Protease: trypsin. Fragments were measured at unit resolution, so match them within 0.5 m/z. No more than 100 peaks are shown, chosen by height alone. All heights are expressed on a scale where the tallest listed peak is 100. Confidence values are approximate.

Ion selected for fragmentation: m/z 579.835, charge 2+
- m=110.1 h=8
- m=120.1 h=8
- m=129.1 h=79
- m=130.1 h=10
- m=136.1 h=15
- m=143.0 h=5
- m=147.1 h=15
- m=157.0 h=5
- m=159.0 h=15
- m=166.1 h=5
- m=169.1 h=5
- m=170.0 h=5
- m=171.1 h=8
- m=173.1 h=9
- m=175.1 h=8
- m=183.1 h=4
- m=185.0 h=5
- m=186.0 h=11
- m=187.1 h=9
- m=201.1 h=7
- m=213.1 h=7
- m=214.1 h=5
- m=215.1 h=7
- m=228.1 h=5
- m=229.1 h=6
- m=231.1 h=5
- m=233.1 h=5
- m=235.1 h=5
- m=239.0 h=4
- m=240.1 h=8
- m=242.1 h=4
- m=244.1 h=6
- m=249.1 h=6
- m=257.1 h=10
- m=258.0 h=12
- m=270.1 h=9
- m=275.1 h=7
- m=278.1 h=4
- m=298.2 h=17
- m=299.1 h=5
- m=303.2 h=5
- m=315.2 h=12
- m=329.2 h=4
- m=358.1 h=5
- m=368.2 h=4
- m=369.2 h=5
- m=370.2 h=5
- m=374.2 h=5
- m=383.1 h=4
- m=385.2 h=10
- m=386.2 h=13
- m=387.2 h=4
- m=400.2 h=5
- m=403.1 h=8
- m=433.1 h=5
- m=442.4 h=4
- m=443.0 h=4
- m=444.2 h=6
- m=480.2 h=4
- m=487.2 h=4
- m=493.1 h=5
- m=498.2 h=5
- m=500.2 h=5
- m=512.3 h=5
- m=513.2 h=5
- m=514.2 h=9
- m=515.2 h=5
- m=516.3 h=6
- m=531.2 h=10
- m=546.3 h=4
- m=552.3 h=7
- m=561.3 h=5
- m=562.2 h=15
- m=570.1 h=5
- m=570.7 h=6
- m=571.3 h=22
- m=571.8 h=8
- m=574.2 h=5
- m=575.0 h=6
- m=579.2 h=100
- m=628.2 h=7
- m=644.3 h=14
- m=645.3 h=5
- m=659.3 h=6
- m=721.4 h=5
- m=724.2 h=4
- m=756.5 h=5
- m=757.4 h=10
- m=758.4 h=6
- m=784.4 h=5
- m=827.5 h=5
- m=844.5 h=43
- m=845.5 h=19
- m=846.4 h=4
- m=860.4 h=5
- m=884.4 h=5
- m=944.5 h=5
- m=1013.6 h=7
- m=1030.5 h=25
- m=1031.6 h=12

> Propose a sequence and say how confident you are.
1) KWSLLQQQK [99%]

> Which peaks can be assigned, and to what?
  129.1 y1-H2O
  147.1 y1
  159.0 imm(W)
  258.0 y2-NH3 or b4++
  275.1 y2
  298.2 b2-NH3
  315.2 b2
  374.2 a3
  385.2 b3-NH3 or y3-H2O
  386.2 y3-NH3
  387.2 y3-NH3 M+1
  403.1 y3
  498.2 b4-NH3
  514.2 y4-NH3
  531.2 y4
  628.2 b5
  644.3 y5
  645.3 y5 M+1
  756.5 b6
  757.4 y6
  758.4 y6 M+1
  827.5 y7-NH3
  844.5 y7
  845.5 y7 M+1
  1013.6 y8-NH3
  1030.5 y8
  1031.6 y8 M+1

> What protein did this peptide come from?
Keratin, type II cytoskeletal 8 (KRT8, P05787), residues 122 to 130.

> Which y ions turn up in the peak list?
y1, y2, y3, y4, y5, y6, y7 and y8.